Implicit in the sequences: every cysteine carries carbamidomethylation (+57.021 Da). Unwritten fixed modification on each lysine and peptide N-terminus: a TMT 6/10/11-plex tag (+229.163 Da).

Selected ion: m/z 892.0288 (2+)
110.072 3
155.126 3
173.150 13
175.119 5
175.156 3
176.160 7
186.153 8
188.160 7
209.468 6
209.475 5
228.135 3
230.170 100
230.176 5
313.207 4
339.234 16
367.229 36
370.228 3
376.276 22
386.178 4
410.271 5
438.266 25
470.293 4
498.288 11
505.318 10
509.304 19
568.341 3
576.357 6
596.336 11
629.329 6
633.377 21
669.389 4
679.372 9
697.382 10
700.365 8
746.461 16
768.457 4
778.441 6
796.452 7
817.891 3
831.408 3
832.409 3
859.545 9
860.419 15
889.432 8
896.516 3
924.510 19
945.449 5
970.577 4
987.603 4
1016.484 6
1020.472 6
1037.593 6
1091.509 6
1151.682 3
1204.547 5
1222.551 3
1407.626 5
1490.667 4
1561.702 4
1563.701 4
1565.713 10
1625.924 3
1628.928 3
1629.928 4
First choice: HAASTVQILGAEK
Confidence: 99%
Monoisotopic mass: 1782.0405 Da | Error: +1.4 ppm | Matched intensity: 65% | Backbone bonds with an ion: 12 of 12 | Observed mass: 1782.043 Da | Order not shown by the fragments: none
Interpreted peaks:
- 110.072: imm(H)
- 228.135: internal VQ
- 230.170: whole tag
- 339.234: a1
- 367.229: b1
- 376.276: y1
- 410.271: a2
- 438.266: b2
- 505.318: y2
- 509.304: b3
- 568.341: a4
- 576.357: y3
- 596.336: b4
- 633.377: y4
- 669.389: a5
- 679.372: b5-H2O
- 697.382: b5
- 746.461: y5
- 768.457: a6
- 778.441: b6-H2O
- 796.452: b6
- 859.545: y6
- 896.516: a7
- 924.510: b7
- 970.577: y7-NH3
- 987.603: y7
- 1037.593: b8
Another precursor seems to contribute: M[Oxidation]GQMAMGGAMGINNR, 2+, precursor 892.42. Ions: y1 175.119, y8 832.409, y9 889.432, y10 1020.472, y11 1091.509, y12 1222.551, y14 1407.626

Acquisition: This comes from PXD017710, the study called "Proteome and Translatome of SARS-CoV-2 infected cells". Organism: Homo sapiens. Recorded for this sample: run type: fraction series; material: cells; fraction: 7. Proteolysis: trypsin. Mass spectrometer Q Exactive HF, fragmentation HCD.